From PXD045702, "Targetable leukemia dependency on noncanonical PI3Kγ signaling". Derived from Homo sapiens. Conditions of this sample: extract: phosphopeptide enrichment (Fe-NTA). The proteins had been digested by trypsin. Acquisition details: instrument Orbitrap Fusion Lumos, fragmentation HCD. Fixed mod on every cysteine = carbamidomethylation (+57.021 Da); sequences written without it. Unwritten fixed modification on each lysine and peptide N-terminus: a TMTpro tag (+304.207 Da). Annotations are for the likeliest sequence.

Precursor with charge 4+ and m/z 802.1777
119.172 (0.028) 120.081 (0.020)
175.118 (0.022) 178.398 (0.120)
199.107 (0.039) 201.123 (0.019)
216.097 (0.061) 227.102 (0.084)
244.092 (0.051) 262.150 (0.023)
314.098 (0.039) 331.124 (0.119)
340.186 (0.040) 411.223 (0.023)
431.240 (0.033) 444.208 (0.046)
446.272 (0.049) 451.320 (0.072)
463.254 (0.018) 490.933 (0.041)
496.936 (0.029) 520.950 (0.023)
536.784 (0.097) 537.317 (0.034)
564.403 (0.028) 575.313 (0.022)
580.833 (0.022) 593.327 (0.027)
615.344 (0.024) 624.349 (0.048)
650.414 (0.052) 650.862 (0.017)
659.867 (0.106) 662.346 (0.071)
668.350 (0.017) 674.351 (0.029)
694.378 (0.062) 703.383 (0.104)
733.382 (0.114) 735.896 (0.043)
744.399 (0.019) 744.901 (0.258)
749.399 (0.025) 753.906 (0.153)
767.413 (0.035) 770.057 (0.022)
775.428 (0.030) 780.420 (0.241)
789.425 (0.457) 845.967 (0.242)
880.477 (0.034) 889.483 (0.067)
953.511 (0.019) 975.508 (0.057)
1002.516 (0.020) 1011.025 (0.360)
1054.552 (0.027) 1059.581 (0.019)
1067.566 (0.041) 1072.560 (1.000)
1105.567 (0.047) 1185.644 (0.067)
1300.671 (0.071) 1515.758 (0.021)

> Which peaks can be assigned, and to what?
175.118 [y1]; 199.107 [int PE-CO]; 201.123 [int IS]; 216.097 [int SQ]; 227.102 [int PE]; 244.092 [int QD]; 262.150 [y2]; 331.124 [int SQD]; 340.186 [int IPE]; 411.223 [int PEIA]; 431.240 [b5(2+)]; 444.208 [int LSQD]; 446.272 [y4]; 536.784 [y10(2+)]; 537.317 [b7(2+)]; 575.313 [y5]; 580.833 [b8(2+)]; 593.327 [y11(2+)]; 615.344 [b9-H2O(2+)]; 624.349 [b9(2+)]; 650.862 [b10-H2O(2+)]; 659.867 [b10(2+)]; 662.346 [y6]; 694.378 [b11-H2O(2+)]; 703.383 [b11(2+)]; 733.382 [y7]; 744.901 [b12-H2O(2+)]; 753.906 [b12(2+)]; 780.420 [b13-H2O(2+)]; 789.425 [b13(2+)]; 845.967 [b14(2+)]; 880.477 [b15-H2O(2+)]; 889.483 [b15(2+)]; 953.511 [b16(2+)]; 975.508 [y9]; 1002.516 [b17-NH3(2+)]; 1011.025 [b17(2+)]; 1054.552 [y10-H2O]; 1067.566 [b18(2+)]; 1072.560 [y10]; 1185.644 [y11]; 1300.671 [y12]; 1515.758 [y14]

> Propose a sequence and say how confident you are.
TRSPDVISSASTALSQDIPEIASEALSR (prob. 99%)

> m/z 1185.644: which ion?
The signal at m/z 1185.644 corresponds to y11, namely the last 11 residues (IPEIASEALSR), charge 1+.